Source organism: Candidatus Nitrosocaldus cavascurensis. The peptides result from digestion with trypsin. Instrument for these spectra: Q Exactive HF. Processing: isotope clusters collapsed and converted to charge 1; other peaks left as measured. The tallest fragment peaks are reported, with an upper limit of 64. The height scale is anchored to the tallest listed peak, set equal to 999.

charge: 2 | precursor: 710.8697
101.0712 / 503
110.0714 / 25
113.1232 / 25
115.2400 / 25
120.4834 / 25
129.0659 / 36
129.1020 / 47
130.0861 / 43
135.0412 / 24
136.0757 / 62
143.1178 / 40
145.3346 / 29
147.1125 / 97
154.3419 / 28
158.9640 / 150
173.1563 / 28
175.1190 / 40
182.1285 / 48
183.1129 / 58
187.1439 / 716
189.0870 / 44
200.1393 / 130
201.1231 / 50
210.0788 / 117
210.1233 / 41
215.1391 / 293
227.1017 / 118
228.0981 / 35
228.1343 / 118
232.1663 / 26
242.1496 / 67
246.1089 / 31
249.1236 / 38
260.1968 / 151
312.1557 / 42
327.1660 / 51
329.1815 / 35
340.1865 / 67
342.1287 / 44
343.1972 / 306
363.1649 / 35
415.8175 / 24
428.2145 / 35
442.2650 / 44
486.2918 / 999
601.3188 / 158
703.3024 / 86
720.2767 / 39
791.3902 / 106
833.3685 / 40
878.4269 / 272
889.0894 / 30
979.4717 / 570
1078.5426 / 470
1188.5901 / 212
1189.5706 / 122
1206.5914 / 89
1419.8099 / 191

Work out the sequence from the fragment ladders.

Since the precursor at m/z 710.8697 has charge 2+, its neutral mass is 1419.725 Da.

y series, reading in from the C-terminus, initial value water plus a proton (19.018):
y1 147.1125: +128.0947 = K
y2 260.1968: +113.0843 = L/I
y4 486.2918: +226.0950 = maybe E + P; order not shown
y5 601.3188: +115.0270 = D
y6 791.3902: +190.0714 = W(+3.99)
y7 878.4269: +87.0367 = S
y8 979.4717: +101.0448 = T
y9 1078.5426: +99.0709 = V
y10 1206.5914: +128.0488 = Q
Between the last y ion and the whole peptide (MH+): 214.14 = maybe L/I + T; order not shown

Here is the b series, read from the N-terminus and starting from a proton (1.007):
b2 215.1391: +214.1318 = maybe L/I + T; order not shown
b3 343.1972: +128.0581 = Q
b4 442.2650: +99.0678 = V

What the steps support is {214.1318}QVTSW(+3.99)D{226.0950}LK; they leave the rest open. Any L could be I.

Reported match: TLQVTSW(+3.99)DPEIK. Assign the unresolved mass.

214.1318 Da is TL, whose residues add up to 214.132.
226.0950 Da is PE, whose residues add up to 226.095.
Peptide mass: 1419.725 Da (calculated).

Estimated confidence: good
What each peak is:
147.1125 y1
260.1968 y2
486.2918 y4
601.3188 y5
791.3902 y6
878.4269 y7
979.4717 y8
1078.5426 y9
1206.5914 y10
215.1391 b2
343.1972 b3
442.2650 b4
129.1020 y1-H2O
130.0861 y1-NH3
1188.5901 y10-H2O
1189.5706 y10-NH3
187.1439 a2
183.1129 int. VT-H2O
189.0870 int. TS
200.1393 int. QV-CO
201.1231 int. VT
227.1017 int. PE
228.1343 int. QV
242.1496 int. LQ
329.1815 int. QVT
340.1865 int. PEI
342.1287 int. DPE
101.0712 immonium Q